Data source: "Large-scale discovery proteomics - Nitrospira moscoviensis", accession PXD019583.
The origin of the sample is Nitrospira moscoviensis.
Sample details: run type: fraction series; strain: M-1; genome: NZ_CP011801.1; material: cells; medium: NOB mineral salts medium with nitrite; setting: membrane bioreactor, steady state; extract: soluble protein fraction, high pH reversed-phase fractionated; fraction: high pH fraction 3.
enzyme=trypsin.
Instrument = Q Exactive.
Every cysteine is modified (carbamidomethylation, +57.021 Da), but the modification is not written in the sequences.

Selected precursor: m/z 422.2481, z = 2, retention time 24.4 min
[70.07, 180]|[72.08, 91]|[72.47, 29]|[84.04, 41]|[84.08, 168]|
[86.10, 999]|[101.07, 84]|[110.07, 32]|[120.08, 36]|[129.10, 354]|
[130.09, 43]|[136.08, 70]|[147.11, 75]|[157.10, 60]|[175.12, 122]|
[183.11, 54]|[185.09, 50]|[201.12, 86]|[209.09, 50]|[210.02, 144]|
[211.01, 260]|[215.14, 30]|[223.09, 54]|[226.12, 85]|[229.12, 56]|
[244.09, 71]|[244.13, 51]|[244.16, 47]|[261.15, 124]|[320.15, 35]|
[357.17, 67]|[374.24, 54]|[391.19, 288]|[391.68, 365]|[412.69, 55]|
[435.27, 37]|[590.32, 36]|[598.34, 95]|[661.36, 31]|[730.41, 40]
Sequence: LDQLLNK
Conf.: very high
Not ruled out: -
Molecular formula: C37H66N10O12 | Calculated monoisotopic mass: 842.4862 Da | Backbone bonds with an ion: 6 of 6 | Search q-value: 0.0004 | Protein match: Uncharacterized protein (NITMOv2_1180, A0A0K2G9G2) | Location: 145-151 | Taxon: Nitrospira moscoviensis | Neutral mass: 842.482 Da | Stretches of unproven order: none
What each peak is: y(1) +K (147.11), y(2) +N (261.15), y(3) +L (374.24), y(4)²⁺ +L (244.16), y(6) +DQ (730.41), b(2) +LD (229.12), b(3) +Q (357.17), y(1)-H2O (129.10), y(1)-NH3 (130.09), y(2)-NH3 (244.13), a(2) (201.12), Imm-Q-NH3 (84.04), Imm-K-NH3 (84.08), Imm-L/I (86.10), Imm-Q (101.07)